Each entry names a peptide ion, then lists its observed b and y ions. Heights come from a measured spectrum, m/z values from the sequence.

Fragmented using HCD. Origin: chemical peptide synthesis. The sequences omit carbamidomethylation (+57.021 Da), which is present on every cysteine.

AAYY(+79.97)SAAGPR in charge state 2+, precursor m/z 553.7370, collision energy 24
(143.081,6) [b2]
(272.172,2) [y2]
(306.145,5) [b3]
(329.193,11) [y3]
(400.230,6) [y4]
(471.267,5) [y5]
(482.700,100) [y8^2]
(518.218,17) [y9^2]
(549.174,5) [b4]
(558.299,16) [y6]
(636.207,1) [b5]
(707.244,2) [b6]
(778.281,2) [b7]
(801.329,18) [y7]
(964.392,14) [y8]

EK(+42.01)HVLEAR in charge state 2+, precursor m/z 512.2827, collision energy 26
(175.119,8) [y1]
(246.156,48) [y2]
(300.155,25) [b2]
(362.709,90) [y6^2]
(375.199,24) [y3]
(437.214,27) [b3]
(447.761,27) [y7^2]
(488.283,59) [y4]
(536.283,14) [b4]
(587.351,55) [y5]
(649.367,8) [b5]
(724.410,100) [y6]
(778.409,13) [b6]
(849.446,2) [b7]

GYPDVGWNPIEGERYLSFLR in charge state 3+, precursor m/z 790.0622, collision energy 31
(175.119,11) [y1]
(221.092,3) [b2]
(433.172,2) [b4]
(522.303,1) [y4]
(532.240,2) [b5]
(570.812,9) [y9^2]
(635.333,2) [y10^2]
(740.401,43) [y12^2]
(797.423,40) [y13^2]
(890.462,26) [y14^2]
(918.973,100) [y15^2]
(954.552,2) [y7]
(968.507,48) [y16^2]
(1026.021,34) [y17^2]
(1074.547,35) [y18^2]

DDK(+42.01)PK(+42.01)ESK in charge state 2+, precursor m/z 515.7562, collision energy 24
(147.113,2) [y1]
(231.061,6) [b2]
(234.145,8) [y2]
(363.187,6) [y3]
(400.729,31) [y6^2]
(401.167,45) [b3]
(458.243,5) [y7^2]
(533.293,4) [y4]
(630.346,100) [y5]
(668.325,2) [b5]
(797.368,2) [b6]
(800.451,10) [y6]

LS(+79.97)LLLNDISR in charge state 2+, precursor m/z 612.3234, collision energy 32
(175.119,9) [y1]
(262.151,7) [y2]
(281.090,5) [b2]
(359.198,3) [y6^2]
(375.235,20) [y3]
(394.174,7) [b3]
(490.262,14) [y4]
(604.305,78) [y5]
(717.389,100) [y6]
(830.473,62) [y7]
(943.557,17) [y8]
(1110.555,3) [y9]

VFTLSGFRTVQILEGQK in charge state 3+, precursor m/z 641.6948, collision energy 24
(147.113,1) [y1]
(247.144,25) [b2]
(332.193,2) [y3]
(348.192,10) [b3]
(574.320,2) [y5]
(659.878,4) [y11^2]
(687.404,2) [y6]
(688.388,19) [y12^2]
(731.904,41) [y13^2]
(788.446,24) [y14^2]
(815.462,5) [y7]
(838.970,100) [y15^2]
(912.504,13) [y16^2]

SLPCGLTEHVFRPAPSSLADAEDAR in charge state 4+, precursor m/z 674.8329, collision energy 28
(175.119,3) [y1]
(201.123,16) [b2]
(246.156,21) [y2]
(361.183,4) [y3]
(374.167,1) [y7^2]
(490.226,7) [y4]
(561.263,16) [y5]
(583.963,3) [b16^3]
(650.312,1) [y13^2]
(656.657,1) [y18^3]
(674.347,100) [b19^3]
(676.290,27) [y6]
(728.363,3) [y14^2]
(747.042,4) [y21^3]
(747.327,21) [y7]
(779.383,1) [b22^3]
(800.385,14) [y22^3]
(801.897,7) [y15^2]
(832.736,100) [y23^3]
(851.431,7) [y16^2]
(860.411,3) [y8]
(875.441,14) [b16^2]
(918.957,4) [b17^2]
(919.961,8) [y17^2]
(975.499,3) [b18^2]
(984.482,4) [y18^2]
(1035.006,7) [y19^2]
(1120.059,4) [y21^2]
(1200.074,1) [y22^2]

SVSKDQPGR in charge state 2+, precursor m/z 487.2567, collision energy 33
(175.119,9) [y1]
(187.108,25) [b2]
(329.193,24) [y3]
(350.690,10) [y6^2]
(394.206,54) [y7^2]
(443.741,8) [y8^2]
(457.252,41) [y4]
(517.262,9) [b5]
(572.279,62) [y5]
(700.374,18) [y6]
(787.406,100) [y7]

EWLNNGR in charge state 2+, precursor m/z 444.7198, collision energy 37
(175.119,25) [y1]
(232.140,16) [y2]
(316.129,3) [b2]
(346.183,26) [y3]
(460.226,100) [y4]
(573.310,95) [y5]
(759.390,5) [y6]